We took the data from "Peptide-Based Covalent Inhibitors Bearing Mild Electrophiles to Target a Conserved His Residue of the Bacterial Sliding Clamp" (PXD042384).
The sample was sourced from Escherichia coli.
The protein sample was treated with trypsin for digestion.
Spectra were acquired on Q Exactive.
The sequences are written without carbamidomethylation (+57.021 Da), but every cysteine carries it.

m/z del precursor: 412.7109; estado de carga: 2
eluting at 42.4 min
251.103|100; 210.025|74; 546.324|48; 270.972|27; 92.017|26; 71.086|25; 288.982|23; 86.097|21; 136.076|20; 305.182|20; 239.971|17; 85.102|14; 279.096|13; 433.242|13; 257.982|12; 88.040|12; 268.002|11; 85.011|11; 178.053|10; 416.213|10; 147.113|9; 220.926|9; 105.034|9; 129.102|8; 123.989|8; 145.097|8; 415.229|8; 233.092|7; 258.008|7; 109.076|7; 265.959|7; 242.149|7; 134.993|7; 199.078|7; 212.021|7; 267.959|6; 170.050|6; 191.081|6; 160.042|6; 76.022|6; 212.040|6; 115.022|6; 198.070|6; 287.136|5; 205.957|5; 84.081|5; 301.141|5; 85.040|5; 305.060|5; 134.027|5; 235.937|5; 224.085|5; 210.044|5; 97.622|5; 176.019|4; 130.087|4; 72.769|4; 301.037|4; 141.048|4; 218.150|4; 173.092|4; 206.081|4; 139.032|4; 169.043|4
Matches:
* DYLQSAK 99%
Mods: none; Formula: C36H57N9O13; Theoretical neutral mass: 823.4076 Da; Precursor mass error: -0.4 ppm; Source protein: D-tagatose-1,6-bisphosphate aldolase subunit GatY (gatY, Q8X4R2); Organism: Escherichia coli; Order taken from the database: D1-Y2
Peak labels:
251.103|100 [a2]; 210.025|74 [?]; 546.324|48 [y5]; 270.972|27 [?]; 92.017|26 [?]; 71.086|25 [?]; 288.982|23 [?]; 86.097|21 [imm L/I]; 136.076|20 [imm Y]; 305.182|20 [y3]; 239.971|17 [?]; 85.102|14 [?]; 279.096|13 [b2]; 433.242|13 [y4]; 257.982|12 [?]; 88.040|12 [a1]; 268.002|11 [?]; 85.011|11 [?]; 178.053|10 [?]; 416.213|10 [y4-NH3]; 147.113|9 [y1]; 220.926|9 [?]; 105.034|9 [?]; 129.102|8 [y1-H2O]; 123.989|8 [?]; 145.097|8 [?]; 415.229|8 [y4-H2O]; 233.092|7 [?]; 258.008|7 [?]; 109.076|7 [?]; 265.959|7 [?]; 242.149|7 [?]; 134.993|7 [?]; 199.078|7 [?]; 212.021|7 [?]; 267.959|6 [?]; 170.050|6 [?]; 191.081|6 [?]; 160.042|6 [?]; 76.022|6 [?]; 212.040|6 [?]; 115.022|6 [?]; 198.070|6 [?]; 287.136|5 [internal-QSA]; 205.957|5 [?]; 84.081|5 [imm K-NH3]; 301.141|5 [?]; 85.040|5 [?]; 305.060|5 [?]; 134.027|5 [?]; 235.937|5 [?]; 224.085|5 [?]; 210.044|5 [?]; 97.622|5 [?]; 176.019|4 [?]; 130.087|4 [y1-NH3]; 72.769|4 [?]; 301.037|4 [?]; 141.048|4 [?]; 218.150|4 [y2]; 173.092|4 [?]; 206.081|4 [?]; 139.032|4 [?]; 169.043|4 [?]